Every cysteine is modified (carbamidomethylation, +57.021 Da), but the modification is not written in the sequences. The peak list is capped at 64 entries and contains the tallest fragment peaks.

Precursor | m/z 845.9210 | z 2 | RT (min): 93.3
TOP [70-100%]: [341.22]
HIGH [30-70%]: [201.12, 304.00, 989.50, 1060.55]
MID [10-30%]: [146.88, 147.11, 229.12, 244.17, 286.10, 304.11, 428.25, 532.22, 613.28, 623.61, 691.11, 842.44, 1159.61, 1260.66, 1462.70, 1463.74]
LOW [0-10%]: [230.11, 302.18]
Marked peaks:
y1	147.11
y2	244.17
y3	341.22
y4	428.25
y7	842.44
y8	989.50
y9	1060.55
y10	1159.61
y11	1260.66
y13	1462.70
b2	229.12
b5	532.22
b6-H2O	613.28
a2	201.12
internal-SDT-H2O	286.10
internal-SDT	304.11
Best hit: DISDTVAFVEWSPPK, probability 99%
Modifications: none
Chemical formula: C78H115N17O25
Monoisotopic mass: 1689.8250 Da
Error: +1.4 ppm
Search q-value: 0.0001
From protein: Tenascin-R isoform X1 (tnr, A0AC58GI49)
Location: 509-523
Observed mass: 1689.827 Da

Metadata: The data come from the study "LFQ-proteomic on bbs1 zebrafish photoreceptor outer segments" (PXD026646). Taxon: Danio rerio. The sample: material: photoreceptor outer segments (retina); genotype: bbs1 knockout; time: adult, 5 months; extract: sucrose gradient enriched outer segments. Protein cleavage by trypsin. Which instrument and fragmentation? Q Exactive HF and HCD.